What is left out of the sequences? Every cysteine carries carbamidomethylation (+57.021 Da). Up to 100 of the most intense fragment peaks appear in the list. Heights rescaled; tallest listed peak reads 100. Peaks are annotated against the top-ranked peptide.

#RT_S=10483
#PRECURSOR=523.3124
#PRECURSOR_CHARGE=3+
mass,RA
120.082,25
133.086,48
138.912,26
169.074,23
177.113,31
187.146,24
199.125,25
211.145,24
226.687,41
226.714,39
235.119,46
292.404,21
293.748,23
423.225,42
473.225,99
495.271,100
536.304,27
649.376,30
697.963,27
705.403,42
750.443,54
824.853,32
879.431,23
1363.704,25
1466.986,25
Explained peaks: imm F at 120.082; b2 at 235.119; y3 at 423.225; b4 at 495.271; y4 at 536.304; b6 at 705.403; y6 at 750.443
Best candidate: HPLFPLLTLLFEK
Estimated confidence: 99%
Mods: none
Calculated mass: 1566.9174 Da
Precursor mass error: -1.3 ppm
Matched intensity: 36%
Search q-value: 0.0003
Species: Homo sapiens

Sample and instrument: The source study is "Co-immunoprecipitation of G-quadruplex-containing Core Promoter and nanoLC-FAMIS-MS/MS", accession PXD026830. Sample origin: Homo sapiens. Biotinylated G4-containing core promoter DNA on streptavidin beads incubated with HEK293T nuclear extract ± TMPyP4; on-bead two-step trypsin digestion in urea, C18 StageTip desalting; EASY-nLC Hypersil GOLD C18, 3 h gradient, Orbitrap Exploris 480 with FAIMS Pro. Conditions of this sample: strain: HEK293T; material: nuclear extract; extract: pull-down with biotinylated G4-containing core promoter DNA; treatment: TMPyP4; dose: 20 µM. The proteins underwent trypsin digestion. MS2 spectra: HCD, acquired on Orbitrap Exploris 480.